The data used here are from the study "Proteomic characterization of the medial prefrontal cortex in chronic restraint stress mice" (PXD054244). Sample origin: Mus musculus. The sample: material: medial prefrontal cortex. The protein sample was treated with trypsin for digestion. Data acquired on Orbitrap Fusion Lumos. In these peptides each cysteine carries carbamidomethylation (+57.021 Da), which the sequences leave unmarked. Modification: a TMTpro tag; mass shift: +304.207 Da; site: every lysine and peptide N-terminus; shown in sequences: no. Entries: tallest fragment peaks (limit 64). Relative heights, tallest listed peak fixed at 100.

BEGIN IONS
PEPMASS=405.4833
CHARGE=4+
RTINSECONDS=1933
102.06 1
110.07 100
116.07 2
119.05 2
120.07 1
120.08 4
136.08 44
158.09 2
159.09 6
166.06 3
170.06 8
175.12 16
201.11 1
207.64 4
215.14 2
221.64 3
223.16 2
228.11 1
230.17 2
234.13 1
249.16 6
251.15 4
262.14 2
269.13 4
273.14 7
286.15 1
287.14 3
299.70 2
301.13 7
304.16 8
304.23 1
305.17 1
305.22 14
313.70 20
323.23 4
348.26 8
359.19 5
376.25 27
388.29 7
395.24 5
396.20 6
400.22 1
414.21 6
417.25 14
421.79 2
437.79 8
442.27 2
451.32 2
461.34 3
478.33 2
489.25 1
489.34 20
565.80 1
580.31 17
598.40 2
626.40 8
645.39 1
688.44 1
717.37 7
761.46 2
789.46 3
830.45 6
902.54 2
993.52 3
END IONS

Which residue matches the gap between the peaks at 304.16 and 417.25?
Peak-to-peak difference 113.09; matches leucine or isoleucine (L/I), residue mass 113.08.

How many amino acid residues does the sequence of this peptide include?
It contains 10 residues.

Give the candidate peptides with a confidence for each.
AIHYLHYIER, 99%

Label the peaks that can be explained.
immonium E: 102.06
immonium H: 110.07
immonium Y: 136.08
y1-NH3: 158.09
y1: 175.12
internal IH-CO: 223.16
internal IH: 251.15
internal HY-CO: 273.14
y2-H2O: 286.15
y2-NH3: 287.14
internal HY: 301.13
y2: 304.16
tag ion: 305.22
b3++: 313.70
a1: 348.26
y5++: 359.19
b1: 376.25
b4++: 395.24
y3-NH3: 400.22
internal IHY: 414.21
y3: 417.25
a2: 461.34
b2: 489.34
y8++: 565.80
y4: 580.31
a3: 598.40
b3: 626.40
y5: 717.37
a4: 761.46
b4: 789.46
y6: 830.45
b5: 902.54
y7: 993.52

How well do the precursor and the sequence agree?
The error is +5.5 ppm relative to the theoretical m/z of 405.4811.

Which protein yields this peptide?
Small ribosomal subunit protein uS5m (Mrps5, Q99N87), residues 277 to 286.